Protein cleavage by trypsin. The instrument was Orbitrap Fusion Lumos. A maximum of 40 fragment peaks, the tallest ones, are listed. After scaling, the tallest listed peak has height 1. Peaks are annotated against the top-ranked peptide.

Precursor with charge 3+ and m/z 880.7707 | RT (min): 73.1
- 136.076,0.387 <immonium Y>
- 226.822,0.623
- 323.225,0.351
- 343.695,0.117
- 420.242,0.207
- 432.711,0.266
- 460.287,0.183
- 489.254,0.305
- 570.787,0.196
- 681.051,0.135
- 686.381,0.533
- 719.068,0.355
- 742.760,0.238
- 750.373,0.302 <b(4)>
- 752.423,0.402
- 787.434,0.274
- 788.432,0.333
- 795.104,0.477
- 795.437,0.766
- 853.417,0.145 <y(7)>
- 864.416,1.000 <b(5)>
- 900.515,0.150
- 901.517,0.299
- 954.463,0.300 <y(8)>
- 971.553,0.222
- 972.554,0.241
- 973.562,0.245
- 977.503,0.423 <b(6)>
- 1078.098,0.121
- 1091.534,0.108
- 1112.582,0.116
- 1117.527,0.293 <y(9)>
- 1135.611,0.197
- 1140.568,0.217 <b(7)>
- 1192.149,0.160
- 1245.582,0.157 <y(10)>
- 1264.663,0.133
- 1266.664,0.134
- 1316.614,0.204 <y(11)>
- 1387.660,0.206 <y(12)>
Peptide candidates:
- (tmtpro)-YD(-h2o)ANNIYLAAQYTQTYNATR - 0.85
PTMs: a TMTpro tag on the N-terminus and dehydration on D2 | Theoretical neutral mass: 2639.2941 Da | Mass error: -1.4 ppm | Intensity explained: 32% | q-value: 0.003 | Measured neutral mass: 2639.290 Da | Residues the ladder does not order: Y1-N4, Q14-R20